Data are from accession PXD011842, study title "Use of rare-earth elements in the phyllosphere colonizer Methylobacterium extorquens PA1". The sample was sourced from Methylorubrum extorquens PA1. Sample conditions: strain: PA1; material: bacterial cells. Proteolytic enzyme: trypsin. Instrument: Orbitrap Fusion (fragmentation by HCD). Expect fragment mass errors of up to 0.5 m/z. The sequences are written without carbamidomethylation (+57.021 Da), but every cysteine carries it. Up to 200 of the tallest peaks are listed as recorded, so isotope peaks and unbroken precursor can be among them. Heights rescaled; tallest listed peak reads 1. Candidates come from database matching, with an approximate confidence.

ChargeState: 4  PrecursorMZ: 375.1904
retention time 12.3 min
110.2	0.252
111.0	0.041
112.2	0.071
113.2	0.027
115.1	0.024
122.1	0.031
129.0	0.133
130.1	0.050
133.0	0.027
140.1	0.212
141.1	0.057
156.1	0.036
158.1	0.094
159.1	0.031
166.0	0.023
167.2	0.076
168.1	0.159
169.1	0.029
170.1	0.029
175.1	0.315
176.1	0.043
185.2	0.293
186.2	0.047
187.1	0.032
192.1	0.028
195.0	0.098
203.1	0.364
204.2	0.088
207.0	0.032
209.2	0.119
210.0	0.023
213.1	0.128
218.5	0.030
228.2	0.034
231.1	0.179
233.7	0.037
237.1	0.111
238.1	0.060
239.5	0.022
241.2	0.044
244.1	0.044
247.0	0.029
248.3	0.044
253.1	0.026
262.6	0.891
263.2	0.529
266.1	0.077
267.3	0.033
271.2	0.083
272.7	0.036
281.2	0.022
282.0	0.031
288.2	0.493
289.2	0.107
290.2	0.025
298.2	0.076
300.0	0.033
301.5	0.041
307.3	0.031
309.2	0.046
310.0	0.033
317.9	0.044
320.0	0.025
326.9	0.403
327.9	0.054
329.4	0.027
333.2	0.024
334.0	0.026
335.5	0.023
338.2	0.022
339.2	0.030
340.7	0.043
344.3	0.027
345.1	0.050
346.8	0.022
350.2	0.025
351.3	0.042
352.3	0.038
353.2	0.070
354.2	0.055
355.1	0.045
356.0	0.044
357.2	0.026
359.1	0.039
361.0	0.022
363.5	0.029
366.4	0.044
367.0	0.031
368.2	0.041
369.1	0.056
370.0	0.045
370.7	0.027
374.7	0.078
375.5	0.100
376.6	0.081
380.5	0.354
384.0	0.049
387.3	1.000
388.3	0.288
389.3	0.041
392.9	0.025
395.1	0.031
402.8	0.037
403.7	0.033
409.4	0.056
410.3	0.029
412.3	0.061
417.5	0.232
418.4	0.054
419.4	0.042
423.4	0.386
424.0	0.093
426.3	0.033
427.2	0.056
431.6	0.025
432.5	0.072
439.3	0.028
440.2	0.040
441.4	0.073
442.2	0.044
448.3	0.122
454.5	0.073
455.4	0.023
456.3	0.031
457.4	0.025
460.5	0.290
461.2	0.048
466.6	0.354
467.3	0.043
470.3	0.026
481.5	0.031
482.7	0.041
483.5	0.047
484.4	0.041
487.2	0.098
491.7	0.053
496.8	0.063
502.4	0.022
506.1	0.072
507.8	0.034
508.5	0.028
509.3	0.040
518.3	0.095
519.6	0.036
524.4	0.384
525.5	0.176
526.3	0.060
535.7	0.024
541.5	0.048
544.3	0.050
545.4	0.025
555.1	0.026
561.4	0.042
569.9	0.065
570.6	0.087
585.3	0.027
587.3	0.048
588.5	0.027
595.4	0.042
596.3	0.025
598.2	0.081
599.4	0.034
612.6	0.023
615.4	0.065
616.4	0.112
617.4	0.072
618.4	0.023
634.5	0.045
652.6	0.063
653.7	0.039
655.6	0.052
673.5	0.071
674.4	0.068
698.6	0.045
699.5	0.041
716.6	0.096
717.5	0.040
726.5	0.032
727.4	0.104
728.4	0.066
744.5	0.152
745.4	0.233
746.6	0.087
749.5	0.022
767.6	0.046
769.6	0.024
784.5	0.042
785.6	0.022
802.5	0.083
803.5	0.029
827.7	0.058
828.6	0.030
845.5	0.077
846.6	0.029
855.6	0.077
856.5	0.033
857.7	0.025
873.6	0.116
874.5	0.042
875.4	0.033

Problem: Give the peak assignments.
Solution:
y1 +R	175.1
y2 +I	288.2
y3 +V	387.3
y4 +H	524.4
y5 +A	595.4
y6++ +G	326.9
y9++ +GAD	448.3
y11+++ +SR	380.5
y13+++ +EE	466.6
b2 +TE	231.1
b8++	424.0
y1-NH3	158.1
y2-NH3	271.2
b2-H2O	213.1
a2	203.1
H immonium	110.2
y3 iso1	388.3
y4 iso1	525.5

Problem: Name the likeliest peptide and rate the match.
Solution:
1) TEESRGADGAHVIR (very strong, 99%)

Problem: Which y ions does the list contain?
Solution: y1, y2, y3, y4, y5, y6, y9, y11 and y13.